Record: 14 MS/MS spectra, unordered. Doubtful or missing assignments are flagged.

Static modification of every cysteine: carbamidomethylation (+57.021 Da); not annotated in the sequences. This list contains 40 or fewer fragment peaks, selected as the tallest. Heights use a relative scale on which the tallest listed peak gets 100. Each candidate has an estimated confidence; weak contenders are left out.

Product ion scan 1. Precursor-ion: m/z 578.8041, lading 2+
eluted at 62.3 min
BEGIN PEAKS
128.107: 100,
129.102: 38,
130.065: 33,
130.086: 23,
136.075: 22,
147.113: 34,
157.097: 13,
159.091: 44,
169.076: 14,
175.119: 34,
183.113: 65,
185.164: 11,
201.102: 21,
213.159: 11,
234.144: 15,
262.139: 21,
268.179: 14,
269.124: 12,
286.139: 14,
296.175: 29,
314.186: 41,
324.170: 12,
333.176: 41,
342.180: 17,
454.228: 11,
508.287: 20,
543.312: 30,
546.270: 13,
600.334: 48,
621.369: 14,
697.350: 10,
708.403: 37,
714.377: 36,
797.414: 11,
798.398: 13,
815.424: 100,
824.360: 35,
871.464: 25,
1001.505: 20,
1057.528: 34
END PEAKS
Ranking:
1. (+42.01)-LWTNGPIADK	0.99
Mass error: +1.1 ppm
Cleavages seen: 8 of 9
Ion assignments: y1 = 147.113, y2 = 262.139, y3 = 333.176, y5 = 543.312, y6 = 600.334, y7 = 714.377, y8 = 815.424, y9 = 1001.505, b2 = 342.180, y1-H2O = 129.102, y1-NH3 = 130.086, y7-NH3 = 697.350, y8-H2O = 797.414, y8-NH3 = 798.398, b2-H2O = 324.170, a1 = 128.107, a2 = 314.186, int NGP = 269.124, immonium W = 159.091

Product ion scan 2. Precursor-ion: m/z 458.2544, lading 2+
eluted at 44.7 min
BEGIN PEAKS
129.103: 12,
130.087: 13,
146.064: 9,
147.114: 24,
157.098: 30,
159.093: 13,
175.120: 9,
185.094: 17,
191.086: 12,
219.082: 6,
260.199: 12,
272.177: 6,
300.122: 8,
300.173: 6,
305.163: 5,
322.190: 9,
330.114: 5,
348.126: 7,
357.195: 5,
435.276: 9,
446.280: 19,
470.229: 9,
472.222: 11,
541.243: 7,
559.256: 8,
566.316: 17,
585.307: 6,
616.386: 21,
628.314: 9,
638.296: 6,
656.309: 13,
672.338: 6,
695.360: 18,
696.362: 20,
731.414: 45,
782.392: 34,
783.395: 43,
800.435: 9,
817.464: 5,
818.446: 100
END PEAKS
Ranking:
1. PSN(+0.98)GIWIK	0.99
Mass error: +8.8 ppm
Cleavages seen: 6 of 7
Ion assignments: y1 = 147.114, y2 = 260.199, y3 = 446.280, y5 = 616.386, y6 = 731.414, y7 = 818.446, b2 = 185.094, b3 = 300.122, b5 = 470.229, b6 = 656.309, y1-H2O = 129.103, y1-NH3 = 130.087, y7-H2O = 800.435, b6-H2O = 638.296, a2 = 157.098, a6 = 628.314, int IW-CO = 272.177, int IW = 300.173, int GIW = 357.195, int N(+0.98)GIW = 472.222, immonium W = 159.093

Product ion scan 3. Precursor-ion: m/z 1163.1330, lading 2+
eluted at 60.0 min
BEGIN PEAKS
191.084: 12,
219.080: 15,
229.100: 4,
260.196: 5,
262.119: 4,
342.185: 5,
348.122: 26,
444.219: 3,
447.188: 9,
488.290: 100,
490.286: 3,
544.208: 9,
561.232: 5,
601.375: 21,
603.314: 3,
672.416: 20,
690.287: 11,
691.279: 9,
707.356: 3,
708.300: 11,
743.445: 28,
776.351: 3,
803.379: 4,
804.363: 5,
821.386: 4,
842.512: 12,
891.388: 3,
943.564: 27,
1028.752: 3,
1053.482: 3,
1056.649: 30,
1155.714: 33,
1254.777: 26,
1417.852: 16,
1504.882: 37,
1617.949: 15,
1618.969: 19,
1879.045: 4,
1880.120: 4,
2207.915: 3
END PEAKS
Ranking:
1. SMEVNFLSYVVLTVAALPMLK	0.99
Mass error: -0.4 ppm
Cleavages seen: 17 of 20
Ion assignments: y2 = 260.196, y4 = 488.290, y5 = 601.375, y6 = 672.416, y7 = 743.445, y8 = 842.512, y9 = 943.564, y10 = 1056.649, y11 = 1155.714, y12 = 1254.777, y13 = 1417.852, y14 = 1504.882, y15 = 1617.949, y17 = 1879.045, b2 = 219.080, b3 = 348.122, b4 = 447.188, b5 = 561.232, b6 = 708.300, b7 = 821.386, b5-NH3 = 544.208, b6-H2O = 690.287, b6-NH3 = 691.279, b7-H2O = 803.379, b7-NH3 = 804.363, b8-NH3 = 891.388, b9-H2O = 1053.482, a2 = 191.084, int PM = 229.100, int NF = 262.119, int LPM = 342.185

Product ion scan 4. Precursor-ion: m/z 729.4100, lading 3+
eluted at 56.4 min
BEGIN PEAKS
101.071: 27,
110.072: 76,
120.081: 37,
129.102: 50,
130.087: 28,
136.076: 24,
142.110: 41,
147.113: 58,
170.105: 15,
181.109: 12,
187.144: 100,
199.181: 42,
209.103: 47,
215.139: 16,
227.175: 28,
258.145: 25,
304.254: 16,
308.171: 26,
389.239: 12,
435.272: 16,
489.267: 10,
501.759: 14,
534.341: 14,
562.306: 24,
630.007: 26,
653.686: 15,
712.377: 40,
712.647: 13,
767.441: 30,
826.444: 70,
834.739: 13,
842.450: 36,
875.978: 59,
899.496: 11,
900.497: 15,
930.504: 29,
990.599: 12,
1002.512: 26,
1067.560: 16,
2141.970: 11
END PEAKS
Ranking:
1. LLAHVTLELQHYHQLLEK picked at isotope +1	0.90
Cleavages seen: 11 of 17
Ion assignments: y1 = 147.113, y3 = 389.239, y6 = 767.441, y7 = 930.504, y8 = 1067.560, y13++ = 826.444, y14++ = 875.978, y15+++ = 630.007, y16+++ = 653.686, b2 = 227.175, b4 = 435.272, b5 = 534.341, b9 = 990.599, b14++ = 842.450, y1-H2O = 129.102, y1-NH3 = 130.087, y2-H2O = 258.145, a2 = 199.181, int AH-CO = 181.109, int TL-CO = 187.144, int AH = 209.103, int TL = 215.139, int AHV = 308.171, immonium Q = 101.071, immonium H = 110.072, immonium Y = 136.076

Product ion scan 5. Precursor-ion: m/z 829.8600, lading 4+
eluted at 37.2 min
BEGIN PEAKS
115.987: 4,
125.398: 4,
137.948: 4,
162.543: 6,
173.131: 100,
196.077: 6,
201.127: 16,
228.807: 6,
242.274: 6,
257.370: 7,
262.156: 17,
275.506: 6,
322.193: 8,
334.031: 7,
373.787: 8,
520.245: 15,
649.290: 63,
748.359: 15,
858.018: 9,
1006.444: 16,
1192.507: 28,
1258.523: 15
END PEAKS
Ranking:
1. (+42.01)-SISGSTYTPSEAGNELDMELGEEEVEEESR	0.60
Ion assignments: y2 = 262.156, y4 = 520.245, y5 = 649.290, y6 = 748.359, y8 = 1006.444, y10 = 1192.507, int IS-CO = 173.131, int IS = 201.127

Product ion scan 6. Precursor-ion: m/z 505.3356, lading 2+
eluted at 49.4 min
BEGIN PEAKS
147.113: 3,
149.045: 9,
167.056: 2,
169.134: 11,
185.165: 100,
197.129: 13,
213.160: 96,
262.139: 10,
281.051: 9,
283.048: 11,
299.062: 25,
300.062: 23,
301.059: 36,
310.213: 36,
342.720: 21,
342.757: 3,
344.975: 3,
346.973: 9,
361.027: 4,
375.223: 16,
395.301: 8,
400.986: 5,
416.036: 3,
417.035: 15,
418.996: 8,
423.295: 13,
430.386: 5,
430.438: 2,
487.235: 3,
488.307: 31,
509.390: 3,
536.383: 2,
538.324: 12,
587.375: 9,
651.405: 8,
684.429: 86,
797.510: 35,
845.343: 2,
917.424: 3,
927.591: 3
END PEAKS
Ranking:
1. VLLPVLLN(+0.98)K	0.99
Mass error: -1.7 ppm
Cleavages seen: 7 of 8
Ion assignments: y1 = 147.113, y2 = 262.139, y3 = 375.223, y4 = 488.307, y5 = 587.375, y6 = 684.429, y6++ = 342.720, y7 = 797.510, b2 = 213.160, b4 = 423.295, a2 = 185.165, a4 = 395.301, int PV-CO = 169.134, int PV = 197.129, int LPV = 310.213, int PVLLN(+0.98) = 538.324

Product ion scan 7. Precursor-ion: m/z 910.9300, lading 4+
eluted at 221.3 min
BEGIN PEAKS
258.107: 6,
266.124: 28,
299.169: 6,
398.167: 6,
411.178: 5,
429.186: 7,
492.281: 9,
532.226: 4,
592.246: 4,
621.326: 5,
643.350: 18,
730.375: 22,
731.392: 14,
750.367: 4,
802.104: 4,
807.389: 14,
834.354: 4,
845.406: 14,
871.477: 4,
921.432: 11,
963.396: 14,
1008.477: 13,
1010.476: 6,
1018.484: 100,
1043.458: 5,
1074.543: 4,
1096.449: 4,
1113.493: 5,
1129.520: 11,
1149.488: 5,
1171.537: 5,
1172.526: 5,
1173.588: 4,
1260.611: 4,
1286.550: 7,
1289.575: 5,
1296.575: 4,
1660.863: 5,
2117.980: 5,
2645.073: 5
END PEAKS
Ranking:
1. HQYYNQEWTLWDRFEVQGLQPNGEEMTLK picked at isotope +1	0.80
2. HQYYNQEWTLWDRFEVQGLQ(+0.98)PNGEEMTLK	0.05
The 1 Da shift has two readings: isotope or deamidation.
Ion assignments for the leading candidate: y4 = 492.281, y5 = 621.326, y6 = 750.367, y7 = 807.389, y8 = 921.432, y9 = 1018.484, b2 = 266.124, b3 = 429.186, b4 = 592.246, b6 = 834.354, b7 = 963.396, y10-NH3 = 1129.520, b3-H2O = 411.178, int QE = 258.107, int QGL = 299.169, int PNGE = 398.167

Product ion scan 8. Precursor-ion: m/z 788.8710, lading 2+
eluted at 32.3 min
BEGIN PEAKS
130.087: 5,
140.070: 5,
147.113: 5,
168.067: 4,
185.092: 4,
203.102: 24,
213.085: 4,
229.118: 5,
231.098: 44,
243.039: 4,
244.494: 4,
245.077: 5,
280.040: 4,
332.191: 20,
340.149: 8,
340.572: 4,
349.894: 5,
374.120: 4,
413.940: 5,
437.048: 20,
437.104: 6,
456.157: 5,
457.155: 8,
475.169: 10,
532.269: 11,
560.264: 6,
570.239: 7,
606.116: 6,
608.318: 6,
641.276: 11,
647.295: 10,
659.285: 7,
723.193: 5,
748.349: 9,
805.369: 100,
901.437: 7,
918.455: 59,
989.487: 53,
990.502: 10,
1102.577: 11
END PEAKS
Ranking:
1. TEQ(+0.98)DLALGTDAEGQK	0.99
Mass error: +0.7 ppm
Cleavages seen: 10 of 14
Ion assignments: y1 = 147.113, y3 = 332.191, y5 = 532.269, y6 = 647.295, y7 = 748.349, y8 = 805.369, y9 = 918.455, y10 = 989.487, y11 = 1102.577, b2 = 231.098, b4 = 475.169, b6 = 659.285, y1-NH3 = 130.087, y9-NH3 = 901.437, b2-H2O = 213.085, b4-H2O = 457.155, b5-H2O = 570.239, b6-H2O = 641.276, a2 = 203.102, int DL = 229.118, int Q(+0.98)D = 245.077, int EQ(+0.98)D = 374.120

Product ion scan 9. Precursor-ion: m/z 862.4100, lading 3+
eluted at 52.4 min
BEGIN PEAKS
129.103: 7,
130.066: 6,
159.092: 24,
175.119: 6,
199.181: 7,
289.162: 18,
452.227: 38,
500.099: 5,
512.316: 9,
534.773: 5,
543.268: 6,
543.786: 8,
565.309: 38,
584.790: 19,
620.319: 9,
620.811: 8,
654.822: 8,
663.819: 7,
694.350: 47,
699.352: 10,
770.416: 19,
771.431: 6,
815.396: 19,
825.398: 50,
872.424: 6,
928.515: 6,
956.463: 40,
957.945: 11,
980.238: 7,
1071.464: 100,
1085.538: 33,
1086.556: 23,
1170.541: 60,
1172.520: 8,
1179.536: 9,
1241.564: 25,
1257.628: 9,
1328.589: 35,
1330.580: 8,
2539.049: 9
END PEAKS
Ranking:
1. ERLLSNGWETASAVDMMELYNR	0.99
Mass error: +1.2 ppm
Cleavages seen: 14 of 21
Ion assignments: y1 = 175.119, y2 = 289.162, y3 = 452.227, y4 = 565.309, y5 = 694.350, y6 = 825.398, y8 = 1071.464, y9 = 1170.541, y10 = 1241.564, y11 = 1328.589, b4 = 512.316, b7 = 770.416, b9 = 1085.538, b9++ = 543.268, b11 = 1257.628, b15++ = 815.396, b10-H2O++ = 584.790, b11-H2O++ = 620.319, b11-NH3++ = 620.811, b12-H2O++ = 663.819, b13-H2O++ = 699.352, immonium W = 159.092

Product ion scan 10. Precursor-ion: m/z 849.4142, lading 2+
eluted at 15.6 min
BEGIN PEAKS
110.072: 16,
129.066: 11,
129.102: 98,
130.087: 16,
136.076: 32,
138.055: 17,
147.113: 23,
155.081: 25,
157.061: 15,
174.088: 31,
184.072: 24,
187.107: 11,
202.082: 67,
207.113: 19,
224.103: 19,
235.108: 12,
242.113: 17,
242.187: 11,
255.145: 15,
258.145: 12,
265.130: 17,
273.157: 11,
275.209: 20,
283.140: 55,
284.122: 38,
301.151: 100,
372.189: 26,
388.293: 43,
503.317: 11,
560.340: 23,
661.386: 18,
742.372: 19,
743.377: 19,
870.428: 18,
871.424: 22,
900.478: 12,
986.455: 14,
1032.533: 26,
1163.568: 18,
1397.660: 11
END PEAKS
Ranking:
1. NSVAYMDQQTGN(+0.98)LKK	0.99
Mass error: +2.8 ppm
Cleavages seen: 11 of 14
Ion assignments: y1 = 147.113, y2 = 275.209, y3 = 388.293, y4 = 503.317, y5 = 560.340, y6 = 661.386, y9 = 1032.533, y10 = 1163.568, y12 = 1397.660, b2 = 202.082, b3 = 301.151, b4 = 372.189, y1-H2O = 129.102, y1-NH3 = 130.087, y8-NH3 = 900.478, b2-H2O = 184.072, b3-H2O = 283.140, b3-NH3 = 284.122, a2 = 174.088, a3 = 273.157, int SV = 187.107, int AY-CO = 207.113, int AY = 235.108, int LK = 242.187, int SVA = 258.145, immonium Y = 136.076

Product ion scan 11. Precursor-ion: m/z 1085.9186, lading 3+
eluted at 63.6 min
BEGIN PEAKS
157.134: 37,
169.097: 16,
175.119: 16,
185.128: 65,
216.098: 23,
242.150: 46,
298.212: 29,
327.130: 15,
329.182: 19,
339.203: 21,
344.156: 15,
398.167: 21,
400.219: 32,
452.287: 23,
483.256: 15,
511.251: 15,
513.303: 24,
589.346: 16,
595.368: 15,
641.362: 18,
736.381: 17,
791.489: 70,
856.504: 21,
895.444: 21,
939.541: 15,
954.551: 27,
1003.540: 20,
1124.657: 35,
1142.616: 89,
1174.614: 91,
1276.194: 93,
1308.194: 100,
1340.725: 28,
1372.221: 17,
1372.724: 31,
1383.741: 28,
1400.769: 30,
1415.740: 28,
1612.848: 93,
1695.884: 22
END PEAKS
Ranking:
1. ALLQSGAPAVPQLLHM(+15.99)PDFEGLYPVHLAVR	0.90
Mass error: +2.0 ppm
Cleavages seen: 13 of 29
Ion assignments: y1 = 175.119, y5 = 595.368, y7 = 791.489, y8 = 954.551, y10 = 1124.657, y12 = 1400.769, y14 = 1612.848, y20++ = 1174.614, y23++ = 1308.194, y25++ = 1372.221, y26++ = 1415.740, b2 = 185.128, b3 = 298.212, b5 = 513.303, b7 = 641.362, y12-NH3 = 1383.741, y15-CH4SO = 1695.884, y20-CH4SO++ = 1142.616, y23-CH4SO++ = 1276.194, a2 = 157.134, int AP = 169.097, int QS = 216.098, int LQ = 242.150, int LQS = 329.182, int PQL = 339.203, int QSGA = 344.156, int PQLL = 452.287, int PQLLH = 589.346, int PQLLHM(+15.99) = 736.381, y25++ 13C = 1372.724

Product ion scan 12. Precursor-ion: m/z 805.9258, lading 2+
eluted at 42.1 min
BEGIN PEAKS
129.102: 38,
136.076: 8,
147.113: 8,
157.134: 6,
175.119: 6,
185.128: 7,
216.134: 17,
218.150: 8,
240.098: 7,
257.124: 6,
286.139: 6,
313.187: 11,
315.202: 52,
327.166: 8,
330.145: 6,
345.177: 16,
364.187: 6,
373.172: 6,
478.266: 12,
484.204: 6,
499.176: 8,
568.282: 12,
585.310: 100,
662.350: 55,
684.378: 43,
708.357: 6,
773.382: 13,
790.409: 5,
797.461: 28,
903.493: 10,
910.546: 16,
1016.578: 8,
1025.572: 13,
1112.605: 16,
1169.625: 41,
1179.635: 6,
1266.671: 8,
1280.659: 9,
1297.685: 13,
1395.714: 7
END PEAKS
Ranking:
1. LAQQGSDLIVPAGGQR picked at isotope +1	0.80
2. LAQ(+0.98)QGSDLIVPAGGQR	0.05
The 1 Da shift has two readings: isotope or deamidation.
Ion assignments for the leading candidate: y1 = 175.119, y7 = 684.378, y8 = 797.461, y9 = 910.546, y11 = 1112.605, y12 = 1169.625, y13 = 1297.685, b2 = 185.128, b3 = 313.187, y13-NH3 = 1280.659, a2 = 157.134, int QQ = 257.124, int GSDL = 373.172

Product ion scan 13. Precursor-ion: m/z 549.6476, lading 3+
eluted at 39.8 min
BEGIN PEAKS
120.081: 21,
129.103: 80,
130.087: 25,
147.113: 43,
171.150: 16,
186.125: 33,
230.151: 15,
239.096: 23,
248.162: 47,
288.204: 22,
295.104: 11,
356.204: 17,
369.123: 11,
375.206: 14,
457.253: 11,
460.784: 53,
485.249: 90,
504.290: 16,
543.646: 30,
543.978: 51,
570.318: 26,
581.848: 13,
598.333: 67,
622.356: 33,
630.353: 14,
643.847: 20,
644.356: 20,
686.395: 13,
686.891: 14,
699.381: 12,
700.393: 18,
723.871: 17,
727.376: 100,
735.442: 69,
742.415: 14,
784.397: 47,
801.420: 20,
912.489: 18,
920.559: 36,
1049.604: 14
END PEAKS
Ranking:
1. RAQELEGKLNFLTK	0.99
Mass error: +3.5 ppm
Cleavages seen: 11 of 13
Ion assignments: y1 = 147.113, y2 = 248.162, y5 = 622.356, y6 = 735.442, y8 = 920.559, y8++ = 460.784, y9 = 1049.604, y10++ = 581.848, b3 = 356.204, b4 = 485.249, b5 = 598.333, b6 = 727.376, b7 = 784.397, b8 = 912.489, b10++ = 570.318, b11++ = 643.847, b12++ = 700.393, y1-H2O = 129.103, y1-NH3 = 130.087, y2-H2O = 230.151, b9-H2O++ = 504.290, a4 = 457.253, a6 = 699.381, precursor-H2O+++ = 543.646, int GK = 186.125, int LNF = 375.206, immonium F = 120.081, precursor-H2O+++ 13C = 543.978

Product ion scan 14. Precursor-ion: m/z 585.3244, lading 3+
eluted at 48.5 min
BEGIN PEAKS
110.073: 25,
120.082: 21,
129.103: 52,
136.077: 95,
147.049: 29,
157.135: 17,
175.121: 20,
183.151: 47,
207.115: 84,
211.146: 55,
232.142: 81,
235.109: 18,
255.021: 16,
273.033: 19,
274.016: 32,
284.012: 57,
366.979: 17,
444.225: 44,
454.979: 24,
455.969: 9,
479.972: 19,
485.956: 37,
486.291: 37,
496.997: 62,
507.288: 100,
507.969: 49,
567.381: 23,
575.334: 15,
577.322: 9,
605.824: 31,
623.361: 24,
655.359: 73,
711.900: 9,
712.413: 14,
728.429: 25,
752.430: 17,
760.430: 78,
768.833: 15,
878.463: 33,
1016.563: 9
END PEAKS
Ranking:
1. AYPLVGHALLM(+15.99)KPDGR	0.99
Mass error: +9.6 ppm
Cleavages seen: 9 of 15
Ion assignments: y1 = 175.121, y2 = 232.142, y4 = 444.225, y9 = 1016.563, y10++ = 577.322, y11++ = 605.824, y12++ = 655.359, y13++ = 711.900, y14++ = 760.430, y14+++ = 507.288, b2 = 235.109, y12-CH4SO++ = 623.361, y14-CH4SO++ = 728.429, a2 = 207.115, int PL-CO = 183.151, int PL = 211.146, int PLVGHA = 575.334, immonium H = 110.073, immonium Y = 136.077

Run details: Sample from Homo sapiens. The proteins had been digested by trypsin. Fragmentation used: HCD.